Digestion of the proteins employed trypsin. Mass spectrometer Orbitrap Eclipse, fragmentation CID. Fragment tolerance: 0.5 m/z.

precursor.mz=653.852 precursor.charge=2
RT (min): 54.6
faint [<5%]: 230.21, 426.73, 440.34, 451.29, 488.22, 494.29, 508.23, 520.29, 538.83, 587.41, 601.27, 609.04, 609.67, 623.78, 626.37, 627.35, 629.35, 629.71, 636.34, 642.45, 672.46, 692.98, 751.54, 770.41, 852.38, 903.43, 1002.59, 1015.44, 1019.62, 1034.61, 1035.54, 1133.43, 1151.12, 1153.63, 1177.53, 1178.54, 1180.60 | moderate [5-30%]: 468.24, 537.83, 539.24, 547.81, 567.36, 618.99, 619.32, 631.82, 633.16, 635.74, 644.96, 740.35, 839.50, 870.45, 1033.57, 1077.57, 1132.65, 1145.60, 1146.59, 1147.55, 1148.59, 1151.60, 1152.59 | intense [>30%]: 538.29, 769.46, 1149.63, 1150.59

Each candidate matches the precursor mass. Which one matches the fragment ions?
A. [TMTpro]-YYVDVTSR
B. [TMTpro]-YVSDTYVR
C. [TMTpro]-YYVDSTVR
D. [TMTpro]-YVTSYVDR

Option B: [TMTpro]-YVSDTYVR.

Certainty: high, 99%
Peak assignments:
- a1, 440.34
- b1, 468.24
- y4-H2O, 520.29
- y4, 538.29
- b2, 567.36
- a3, 626.37
- parent-H2O^2, 644.96
- y6, 740.35
- b4, 769.46
- b4 M+1, 770.41
- y7, 839.50
- b5-H2O, 852.38
- b5, 870.45
- b6-H2O, 1015.44
- b6, 1033.57
- b6 M+1, 1034.61
- b7, 1132.65